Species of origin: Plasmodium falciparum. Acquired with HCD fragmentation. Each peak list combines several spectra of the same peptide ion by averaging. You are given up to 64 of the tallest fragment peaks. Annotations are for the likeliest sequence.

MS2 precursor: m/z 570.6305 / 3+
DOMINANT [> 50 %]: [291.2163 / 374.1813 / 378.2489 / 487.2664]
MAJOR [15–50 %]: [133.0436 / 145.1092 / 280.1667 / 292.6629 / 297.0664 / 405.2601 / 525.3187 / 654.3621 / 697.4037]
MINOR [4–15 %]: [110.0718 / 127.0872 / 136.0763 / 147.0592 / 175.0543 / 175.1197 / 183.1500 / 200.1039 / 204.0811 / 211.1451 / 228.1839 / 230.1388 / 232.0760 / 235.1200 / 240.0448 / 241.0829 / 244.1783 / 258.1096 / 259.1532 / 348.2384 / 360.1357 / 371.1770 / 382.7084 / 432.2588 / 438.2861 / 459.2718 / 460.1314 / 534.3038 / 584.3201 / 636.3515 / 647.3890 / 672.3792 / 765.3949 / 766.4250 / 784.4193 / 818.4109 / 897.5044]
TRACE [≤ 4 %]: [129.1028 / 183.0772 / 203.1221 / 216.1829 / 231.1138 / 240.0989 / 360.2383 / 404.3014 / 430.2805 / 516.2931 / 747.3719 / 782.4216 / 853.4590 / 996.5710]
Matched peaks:
m/z 133.0436: imm(C(cam))
m/z 145.1092: intact tag
m/z 183.1500: IP-28 internal
m/z 200.1039: AQ internal
m/z 204.0811: C[Carbamidomethyl]A-28 internal
m/z 211.1451: IP internal
m/z 232.0760: C[Carbamidomethyl]A internal
m/z 240.0989: QE-18 internal
m/z 258.1096: QE internal
m/z 259.1532: b1
m/z 291.2163: y1
m/z 360.1357: C[Carbamidomethyl]AQ internal
m/z 360.2383: y2-18
m/z 371.1770: PLC[Carbamidomethyl] internal
m/z 374.1813: b2
m/z 378.2489: y2
m/z 382.7084: y5-18^2
m/z 459.2718: a3
m/z 487.2664: b3
m/z 525.3187: y3
m/z 584.3201: b4
m/z 636.3515: y4-18
m/z 654.3621: y4
m/z 697.4037: b5
m/z 765.3949: y5-17
m/z 782.4216: y5
m/z 853.4590: y6
Likeliest peptide: [iTRAQ4plex]-NDIPLC[Carbamidomethyl]AQEFSK[iTRAQ4plex]
ID confidence: secure
Mods: an iTRAQ 4-plex tag on the N-terminus, carbamidomethylation on C6 and an iTRAQ 4-plex tag on K12; Molecular formula: C69[13C]6H120N18[15N]2O23S